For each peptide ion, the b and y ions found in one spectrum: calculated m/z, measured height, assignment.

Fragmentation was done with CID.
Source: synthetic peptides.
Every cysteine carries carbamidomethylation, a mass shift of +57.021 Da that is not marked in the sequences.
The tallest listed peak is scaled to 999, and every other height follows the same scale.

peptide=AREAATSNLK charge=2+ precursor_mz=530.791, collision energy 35
228.146 ... 87 b2
260.197 ... 159 y2
300.659 ... 29 b6^2+
344.175 ... 14 b7^2+
352.701 ... 29 y7^2+
357.188 ... 130 b3
374.240 ... 101 y3
401.196 ... 58 b8^2+
417.222 ... 58 y8^2+
428.225 ... 87 b4
457.738 ... 203 b9^2+
461.272 ... 188 y4
495.272 ... 58 y9^2+
499.262 ... 449 b5
562.320 ... 116 y5
600.310 ... 275 b6
633.357 ... 101 y6
687.342 ... 203 b7
704.394 ... 203 y7
801.385 ... 999 b8
833.436 ... 217 y8
914.469 ... 883 b9

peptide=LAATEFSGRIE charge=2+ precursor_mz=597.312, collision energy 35
185.128 ... 90 b2
256.166 ... 90 b3
261.145 ... 190 y2
354.687 ... 40 y6^2+
357.213 ... 80 b4
417.246 ... 100 y3
419.209 ... 30 y7^2+
467.243 ... 579 b9^2+
469.733 ... 90 y8^2+
474.267 ... 500 y4
486.256 ... 310 b5
505.251 ... 240 y9^2+
523.785 ... 430 b10^2+
540.770 ... 40 y10^2+
561.299 ... 539 y5
633.324 ... 150 b6
708.367 ... 999 y6
720.356 ... 120 b7
777.378 ... 40 b8
837.410 ... 390 y7
933.479 ... 619 b9
938.458 ... 340 y8
1009.495 ... 330 y9
1046.563 ... 260 b10
1080.532 ... 30 y10

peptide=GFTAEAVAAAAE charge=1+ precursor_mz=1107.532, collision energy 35
531.277 ... 10 y6
577.262 ... 20 b6
676.330 ... 90 b7
747.367 ... 150 b8
818.404 ... 370 b9
889.441 ... 899 b10
960.479 ... 999 b11
1050.510 ... 10 y11

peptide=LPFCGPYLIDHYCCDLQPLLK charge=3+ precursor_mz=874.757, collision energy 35
260.197 ... 10 y2
358.213 ... 30 b3
470.334 ... 170 y4
518.243 ... 30 b4
575.265 ... 20 b5
598.392 ... 20 y5
655.318 ... 20 y10^2+
657.321 ... 80 b11^2+
711.476 ... 100 y6
723.847 ... 160 y11^2+
738.853 ... 70 b12^2+
781.361 ... 90 y12^2+
818.868 ... 40 b13^2+
826.503 ... 20 y7
835.381 ... 40 b7
837.903 ... 999 y13^2+
894.445 ... 30 y14^2+
948.465 ... 70 b8
956.397 ... 210 b15^2+
975.976 ... 10 y15^2+
986.534 ... 50 y8
1012.939 ... 40 b16^2+
1024.503 ... 190 y16^2+
1053.013 ... 539 y17^2+
1061.549 ... 40 b9
1076.968 ... 210 b17^2+
1125.495 ... 50 b18^2+
1133.029 ... 430 y18^2+
1146.565 ... 120 y9
1176.576 ... 100 b10
1182.036 ... 60 b19^2+
1206.563 ... 500 y19^2+
1238.578 ... 30 b20^2+
1255.089 ... 60 y20^2+
1309.628 ... 70 y10
1313.635 ... 20 b11
1446.687 ... 20 y11
1561.714 ... 10 y12
1636.729 ... 20 b13
1796.759 ... 10 b14

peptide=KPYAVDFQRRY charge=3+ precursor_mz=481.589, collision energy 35
226.155 ... 10 b2
385.209 ... 649 y5^2+
492.257 ... 20 y7^2+
527.775 ... 90 y8^2+
609.307 ... 150 y9^2+
657.833 ... 999 y10^2+
674.351 ... 110 b6
769.410 ... 20 y5

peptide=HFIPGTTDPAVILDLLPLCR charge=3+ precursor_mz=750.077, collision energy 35
398.219 ... 20 b3
435.211 ... 70 b8^2+
545.286 ... 669 y4
568.790 ... 50 b11^2+
625.332 ... 90 b12^2+
658.370 ... 120 y5
681.874 ... 110 b13^2+
739.388 ... 50 b14^2+
771.455 ... 30 y6
795.930 ... 380 b15^2+
852.472 ... 999 b16^2+
869.415 ... 90 b8
886.482 ... 50 y7
999.566 ... 20 y8
1037.505 ... 20 b10
1136.573 ... 30 b11

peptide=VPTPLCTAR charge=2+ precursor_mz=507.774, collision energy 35
175.119 ... 30 y1
197.128 ... 90 b2
246.156 ... 10 y2
298.176 ... 190 b3
310.663 ... 20 y5^2+
347.204 ... 20 y3
359.189 ... 210 y6^2+
409.713 ... 390 y7^2+
458.239 ... 999 y8^2+
620.318 ... 40 y5
717.371 ... 879 y6
818.419 ... 340 y7
840.428 ... 20 b8
915.472 ... 50 y8